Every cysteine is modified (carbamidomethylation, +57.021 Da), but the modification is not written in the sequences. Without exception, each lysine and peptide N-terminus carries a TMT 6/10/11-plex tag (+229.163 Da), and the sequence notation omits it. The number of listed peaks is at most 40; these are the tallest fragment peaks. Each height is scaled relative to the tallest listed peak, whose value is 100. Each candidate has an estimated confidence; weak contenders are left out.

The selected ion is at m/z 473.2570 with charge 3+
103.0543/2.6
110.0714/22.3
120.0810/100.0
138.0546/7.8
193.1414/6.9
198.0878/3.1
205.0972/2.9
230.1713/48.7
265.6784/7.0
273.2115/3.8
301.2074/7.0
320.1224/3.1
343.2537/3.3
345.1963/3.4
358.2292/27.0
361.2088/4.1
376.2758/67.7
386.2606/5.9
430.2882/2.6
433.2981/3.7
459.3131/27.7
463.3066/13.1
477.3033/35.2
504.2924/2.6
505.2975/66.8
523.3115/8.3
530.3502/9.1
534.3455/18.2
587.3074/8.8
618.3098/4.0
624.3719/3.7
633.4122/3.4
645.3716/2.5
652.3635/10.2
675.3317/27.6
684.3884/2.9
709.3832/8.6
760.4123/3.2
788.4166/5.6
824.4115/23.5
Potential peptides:
  AGFFGDAM[+15.9949]K	0.99
Molecular formula: C59[13C]8H102N12[15N]2O17S
Calculated monoisotopic mass: 1416.7477 Da
Precursor error: +1.0 ppm
Explained intensity: 73%
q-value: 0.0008
Source protein: Basement membrane-specific heparan sulfate proteoglycan core protein (HSPG2, P98160)
Position in protein: 797-805
Peaks accounted for:
103.0543/2.6 <n/a>
110.0714/22.3 <n/a>
120.0810/100.0 <Imm-F>
138.0546/7.8 <n/a>
193.1414/6.9 <n/a>
198.0878/3.1 <n/a>
205.0972/2.9 <internal-GF>
230.1713/48.7 <tag ion>
265.6784/7.0 <n/a>
273.2115/3.8 <a1+>
301.2074/7.0 <b1+>
320.1224/3.1 <internal-FGD>
343.2537/3.3 <n/a>
345.1963/3.4 <n/a>
358.2292/27.0 <b2+>
361.2088/4.1 <n/a>
376.2758/67.7 <y1+>
386.2606/5.9 <n/a>
430.2882/2.6 <n/a>
433.2981/3.7 <n/a>
459.3131/27.7 <y2-CH4SO+>
463.3066/13.1 <n/a>
477.3033/35.2 <a3+>
504.2924/2.6 <n/a>
505.2975/66.8 <b3+>
523.3115/8.3 <y2+>
530.3502/9.1 <y3-CH4SO+>
534.3455/18.2 <n/a>
587.3074/8.8 <n/a>
618.3098/4.0 <n/a>
624.3719/3.7 <a4+>
633.4122/3.4 <n/a>
645.3716/2.5 <n/a>
652.3635/10.2 <b4+>
675.3317/27.6 <n/a>
684.3884/2.9 <n/a>
709.3832/8.6 <b5+>
760.4123/3.2 <n/a>
788.4166/5.6 <n/a>
824.4115/23.5 <b6+>

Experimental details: Species: Homo sapiens. The sample: run type: fraction series; material: synovial tissue; mixed groups: rheumatoid arthritis pools and osteoarthritis pools; extract: high pH reversed-phase peptide fraction. Protease for the digest: trypsin. Fragmentation: HCD; instrument: Q Exactive.